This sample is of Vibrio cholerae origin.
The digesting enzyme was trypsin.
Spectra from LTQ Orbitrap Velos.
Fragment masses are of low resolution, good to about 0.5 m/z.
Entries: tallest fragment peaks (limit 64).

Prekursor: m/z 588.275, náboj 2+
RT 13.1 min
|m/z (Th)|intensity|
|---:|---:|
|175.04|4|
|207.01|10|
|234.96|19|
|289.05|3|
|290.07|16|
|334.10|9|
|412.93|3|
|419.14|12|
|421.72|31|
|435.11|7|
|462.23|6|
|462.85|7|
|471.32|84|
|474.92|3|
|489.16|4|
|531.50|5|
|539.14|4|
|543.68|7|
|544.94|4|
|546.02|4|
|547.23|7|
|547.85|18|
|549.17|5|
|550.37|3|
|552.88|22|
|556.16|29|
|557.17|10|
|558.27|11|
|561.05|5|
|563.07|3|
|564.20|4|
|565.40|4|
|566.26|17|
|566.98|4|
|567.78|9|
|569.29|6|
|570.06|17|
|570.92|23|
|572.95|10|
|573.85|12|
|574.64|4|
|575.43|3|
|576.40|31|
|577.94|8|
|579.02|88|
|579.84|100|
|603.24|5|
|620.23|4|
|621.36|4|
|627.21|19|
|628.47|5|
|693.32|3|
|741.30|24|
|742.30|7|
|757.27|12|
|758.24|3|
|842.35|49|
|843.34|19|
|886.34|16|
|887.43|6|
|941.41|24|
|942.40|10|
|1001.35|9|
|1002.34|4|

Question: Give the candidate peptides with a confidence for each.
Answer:
- AYVTNAHEDR - near certain, 99%

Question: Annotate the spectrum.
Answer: 579.02 [precursor-H2O++], 471.32 [y8++], 842.35 [y7+], 421.72 [y7++], 556.16 [y4+], 741.30 [y6+], 941.41 [y8+], 552.88 [y9++], 843.34 [y7+ iso1], 234.96 [b2+], 627.21 [y5+], 886.34 [b8+], 290.07 [y2+], 419.14 [y3+], 757.27 [b7+], 207.01 [a2+], 557.17 [y4+ iso1], 942.40 [y8+ iso1], 334.10 [b3+], 1001.35 [b9+], 742.30 [y6+ iso1], 435.11 [b4+], 887.43 [b8+ iso1], 603.24 [b6-NH3+], 549.17 [b5+], 1002.34 [b9+ iso1], 175.04 [y1+], 620.23 [b6+], 539.14 [y4-NH3+], 758.24 [b7+ iso1]